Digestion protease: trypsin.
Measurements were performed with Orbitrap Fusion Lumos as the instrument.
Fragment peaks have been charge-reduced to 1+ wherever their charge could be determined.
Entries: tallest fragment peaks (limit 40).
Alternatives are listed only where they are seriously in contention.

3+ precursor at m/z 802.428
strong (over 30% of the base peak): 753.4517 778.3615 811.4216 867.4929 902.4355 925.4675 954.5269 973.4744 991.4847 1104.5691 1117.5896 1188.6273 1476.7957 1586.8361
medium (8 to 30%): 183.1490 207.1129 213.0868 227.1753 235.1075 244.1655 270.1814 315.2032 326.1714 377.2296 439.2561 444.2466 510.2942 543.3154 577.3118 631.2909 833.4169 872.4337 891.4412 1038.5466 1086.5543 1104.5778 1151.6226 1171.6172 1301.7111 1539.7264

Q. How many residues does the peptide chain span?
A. It contains 23 residues.

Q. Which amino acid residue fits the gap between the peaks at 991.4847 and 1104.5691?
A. They sit 113.0844 apart, and that matches leucine or isoleucine (L/I) (residue mass 113.0841).

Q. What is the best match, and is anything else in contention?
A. FSGQLSNVSALLAYSNPLVEAPK
Assignment confidence: secure, 99%

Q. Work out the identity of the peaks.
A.
1117.5896 y10
1188.6273 y11
954.5269 y9
973.4744 b10-H2O
753.4517 y7
1104.5691 b11
991.4847 b10
867.4929 y8
902.4355 b9-H2O
1301.7111 y12
244.1655 y2
1086.5543 b11-H2O
439.2561 internal PLVE
315.2032 y3
444.2466 y4
207.1129 a2
543.3154 y5
833.4169 b8
235.1075 b2
377.2296 y7^2
227.1753 internal LL
510.2942 internal PLVEA

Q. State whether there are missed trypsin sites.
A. No.

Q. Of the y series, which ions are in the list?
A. y2, y3, y4, y5, y7, y8, y9, y10, y11 and y12.

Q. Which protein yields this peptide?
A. GID complex subunit 1 (VID30, P53076), residues 858 to 880.